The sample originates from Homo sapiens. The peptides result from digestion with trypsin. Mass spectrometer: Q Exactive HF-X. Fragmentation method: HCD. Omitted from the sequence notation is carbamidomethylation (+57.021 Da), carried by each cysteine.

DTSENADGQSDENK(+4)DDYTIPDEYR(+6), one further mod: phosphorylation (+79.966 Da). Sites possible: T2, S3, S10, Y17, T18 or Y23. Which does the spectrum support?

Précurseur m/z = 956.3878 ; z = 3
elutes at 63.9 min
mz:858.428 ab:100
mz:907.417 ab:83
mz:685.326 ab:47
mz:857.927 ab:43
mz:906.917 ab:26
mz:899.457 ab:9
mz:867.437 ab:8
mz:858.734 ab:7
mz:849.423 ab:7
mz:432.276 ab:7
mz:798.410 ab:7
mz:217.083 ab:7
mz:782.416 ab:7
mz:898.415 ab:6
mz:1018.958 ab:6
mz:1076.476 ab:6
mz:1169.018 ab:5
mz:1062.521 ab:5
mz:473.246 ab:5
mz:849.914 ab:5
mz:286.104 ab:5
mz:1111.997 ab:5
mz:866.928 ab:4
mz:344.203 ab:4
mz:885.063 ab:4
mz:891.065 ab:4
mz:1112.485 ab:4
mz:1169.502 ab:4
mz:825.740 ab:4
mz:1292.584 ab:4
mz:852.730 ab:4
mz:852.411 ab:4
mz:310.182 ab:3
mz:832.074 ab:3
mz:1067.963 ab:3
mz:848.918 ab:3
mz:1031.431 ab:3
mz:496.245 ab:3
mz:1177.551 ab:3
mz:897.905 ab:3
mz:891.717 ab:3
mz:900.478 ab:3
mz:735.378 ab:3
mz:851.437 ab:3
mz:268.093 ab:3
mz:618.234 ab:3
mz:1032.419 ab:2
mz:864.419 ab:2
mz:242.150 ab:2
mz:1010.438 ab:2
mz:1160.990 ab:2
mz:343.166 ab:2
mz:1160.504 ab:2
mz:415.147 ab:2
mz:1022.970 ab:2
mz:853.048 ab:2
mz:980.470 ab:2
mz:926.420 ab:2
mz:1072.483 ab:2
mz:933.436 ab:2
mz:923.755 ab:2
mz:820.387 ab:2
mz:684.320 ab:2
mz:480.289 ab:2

Position of the modification: S10. Written out: DTSENADGQS(ph)DENK(+4)DDYTIPDEYR(+6). Ion(s) b6+ at 618.234 and y19++ at 1160.990: match for S10, no match for S3. Judged by y8+ at 1062.521, y9+ at 1177.551 and y10+ at 1292.584, the fit is to S10 and not to Y17. The ions b2+ at 217.083, b6+ at 618.234 and y19++ at 1160.990 fit S10 and not T2.

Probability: 99%
Annotation:
b2+ 217.08
b3-H2O+ 286.10
y5++ 343.17
y2+ 344.20
b4-H2O+ 415.15
y3+ 473.25
b6+ 618.23
y5+ 685.33
y6+ 798.41
y7+ 899.46
y15-H3PO4++ 926.42
y17-H3PO4++ 1018.96
y8+ 1062.52
y18-H3PO4++ 1076.48
y19-H3PO4++ 1112.00
y19++ 1160.99
y20-H3PO4++ 1169.02
y9+ 1177.55
y10+ 1292.58